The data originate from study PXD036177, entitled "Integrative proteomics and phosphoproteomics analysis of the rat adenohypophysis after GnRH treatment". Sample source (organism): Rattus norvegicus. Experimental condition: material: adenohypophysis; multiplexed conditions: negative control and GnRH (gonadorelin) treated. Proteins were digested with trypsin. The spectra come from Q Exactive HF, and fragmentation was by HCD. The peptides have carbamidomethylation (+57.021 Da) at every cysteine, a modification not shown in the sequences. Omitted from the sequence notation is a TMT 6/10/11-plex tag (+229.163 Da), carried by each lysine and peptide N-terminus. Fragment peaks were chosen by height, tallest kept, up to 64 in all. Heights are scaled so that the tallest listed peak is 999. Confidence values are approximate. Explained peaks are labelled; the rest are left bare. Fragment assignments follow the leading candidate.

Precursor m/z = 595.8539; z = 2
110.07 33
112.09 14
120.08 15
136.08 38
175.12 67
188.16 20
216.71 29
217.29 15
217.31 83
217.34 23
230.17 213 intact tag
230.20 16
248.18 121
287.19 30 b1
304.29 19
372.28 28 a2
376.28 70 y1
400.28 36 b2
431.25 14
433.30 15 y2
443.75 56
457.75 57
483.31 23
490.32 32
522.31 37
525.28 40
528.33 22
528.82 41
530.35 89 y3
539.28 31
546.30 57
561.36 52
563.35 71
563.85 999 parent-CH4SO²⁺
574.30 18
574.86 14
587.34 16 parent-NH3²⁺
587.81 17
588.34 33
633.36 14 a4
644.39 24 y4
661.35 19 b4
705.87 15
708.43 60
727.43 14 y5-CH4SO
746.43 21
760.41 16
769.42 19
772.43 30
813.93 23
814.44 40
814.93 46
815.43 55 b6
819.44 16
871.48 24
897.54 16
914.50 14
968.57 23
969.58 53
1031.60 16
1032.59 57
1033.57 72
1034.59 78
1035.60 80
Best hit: GLM(+15.99)NPGK
Confidence in the match: fairly high, 90%
Modified residues: oxidation on M3 | Calculated mass: 1189.6895 Da | Intensity explained: 47% | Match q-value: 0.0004 | Residues whose order the peaks leave open: none